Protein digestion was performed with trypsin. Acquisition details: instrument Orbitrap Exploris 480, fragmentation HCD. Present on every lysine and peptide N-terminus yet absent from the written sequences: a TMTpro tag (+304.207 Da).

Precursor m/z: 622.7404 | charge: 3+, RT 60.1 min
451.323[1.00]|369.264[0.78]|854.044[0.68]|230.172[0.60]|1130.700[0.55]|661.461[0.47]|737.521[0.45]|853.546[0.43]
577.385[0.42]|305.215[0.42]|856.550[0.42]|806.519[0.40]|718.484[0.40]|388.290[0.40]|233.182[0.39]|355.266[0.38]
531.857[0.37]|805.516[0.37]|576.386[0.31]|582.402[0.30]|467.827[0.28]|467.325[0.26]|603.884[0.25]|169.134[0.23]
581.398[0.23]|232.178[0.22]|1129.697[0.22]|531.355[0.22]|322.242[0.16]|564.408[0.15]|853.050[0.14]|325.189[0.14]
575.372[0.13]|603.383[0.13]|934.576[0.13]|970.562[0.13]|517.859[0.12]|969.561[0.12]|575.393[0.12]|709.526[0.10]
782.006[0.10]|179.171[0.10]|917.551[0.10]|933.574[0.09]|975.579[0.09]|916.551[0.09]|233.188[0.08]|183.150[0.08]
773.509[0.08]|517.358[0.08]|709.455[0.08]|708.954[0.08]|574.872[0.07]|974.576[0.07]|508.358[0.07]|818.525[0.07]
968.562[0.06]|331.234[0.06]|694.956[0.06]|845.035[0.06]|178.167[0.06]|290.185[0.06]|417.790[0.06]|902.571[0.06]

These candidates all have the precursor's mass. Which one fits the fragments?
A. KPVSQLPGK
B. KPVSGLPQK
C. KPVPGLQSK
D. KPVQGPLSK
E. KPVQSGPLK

E. Looking at matched b and y ions, we get 9 for A, 7 for B, 7 for C, 9 for D and 15 for E.

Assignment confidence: very strong
Annotation:
m/z 305.215: tag ion
m/z 325.189: PVQ internal
m/z 331.234: y3²⁺
m/z 369.264: b1²⁺
m/z 417.790: b2²⁺
m/z 451.323: y1
m/z 467.325: b3²⁺
m/z 467.827: b3²⁺ iso1
m/z 531.355: b4²⁺
m/z 564.408: y2
m/z 574.872: b5²⁺
m/z 603.383: b6²⁺
m/z 661.461: y3
m/z 709.526: a1
m/z 718.484: y4
m/z 737.521: b1
m/z 805.516: y5
m/z 916.551: y6-NH3
m/z 917.551: y6-NH3 iso1
m/z 933.574: y6
m/z 1129.697: y8